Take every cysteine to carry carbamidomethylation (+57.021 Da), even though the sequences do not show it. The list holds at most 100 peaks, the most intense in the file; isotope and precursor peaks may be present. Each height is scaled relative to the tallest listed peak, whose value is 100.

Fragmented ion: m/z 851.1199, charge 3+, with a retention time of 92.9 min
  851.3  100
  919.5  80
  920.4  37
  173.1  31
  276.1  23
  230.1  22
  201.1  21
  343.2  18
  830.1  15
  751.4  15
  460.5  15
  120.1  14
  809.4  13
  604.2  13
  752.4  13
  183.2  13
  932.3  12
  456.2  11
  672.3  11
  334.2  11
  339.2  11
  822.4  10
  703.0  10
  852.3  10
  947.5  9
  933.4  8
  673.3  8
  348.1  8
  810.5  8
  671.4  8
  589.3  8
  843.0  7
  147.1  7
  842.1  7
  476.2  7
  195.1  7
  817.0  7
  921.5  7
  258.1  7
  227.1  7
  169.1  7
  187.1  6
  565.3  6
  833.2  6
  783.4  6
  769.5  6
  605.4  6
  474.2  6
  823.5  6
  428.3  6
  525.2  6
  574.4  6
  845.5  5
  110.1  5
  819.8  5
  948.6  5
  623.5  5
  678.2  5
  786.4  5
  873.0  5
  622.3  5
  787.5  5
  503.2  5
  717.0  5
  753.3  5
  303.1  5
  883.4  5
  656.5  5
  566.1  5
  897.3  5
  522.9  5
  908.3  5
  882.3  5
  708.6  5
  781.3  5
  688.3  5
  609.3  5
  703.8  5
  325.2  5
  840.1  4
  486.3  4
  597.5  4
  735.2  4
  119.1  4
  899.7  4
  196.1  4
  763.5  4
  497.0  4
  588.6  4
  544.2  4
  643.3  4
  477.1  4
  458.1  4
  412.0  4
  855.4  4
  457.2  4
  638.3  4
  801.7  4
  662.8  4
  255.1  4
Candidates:
* TVFQPVHPIQPIQM(+15.99)PAFTTVQR (0.99)
Formula: C117H183N31O31S
Calculated monoisotopic mass: 2550.3417 Da
Mass error: -1.5 ppm
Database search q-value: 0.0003
Protein's organism: Mus musculus
Observed mass: 2550.338 Da
Order not shown by the fragments: T1-V2, P5-V6, P8-Q10, P11-M14, T19-V20, Q21-R22
Fragment assignments: immonium H 110.1 | immonium F 120.1 | a2 173.1 | b2 201.1 | y2 303.1 | b3 348.1 | b4 476.2 | y4 503.2 | y5 604.2 | y5 13C 605.4 | b6 672.3 | y12^2 703.0 | y6 751.4 | b7 809.4 | b7 13C 810.5 | b14^2 817.0 | y7 822.4 | y8 919.5 | y8 13C 920.4

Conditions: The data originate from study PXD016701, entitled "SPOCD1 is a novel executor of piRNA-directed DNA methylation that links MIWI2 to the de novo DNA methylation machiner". Organism: Mus musculus. Recorded for this sample: material: foetal testis; time: embryonic day 16.5; genotype: wild type; treatment: benzonase; extract: anti-HA immunoprecipitation. The protease used was trypsin. The peptide ions were fragmented by HCD; the mass spectrometer was Orbitrap Fusion Lumos. Fragment m/z values are accurate only to about 0.5.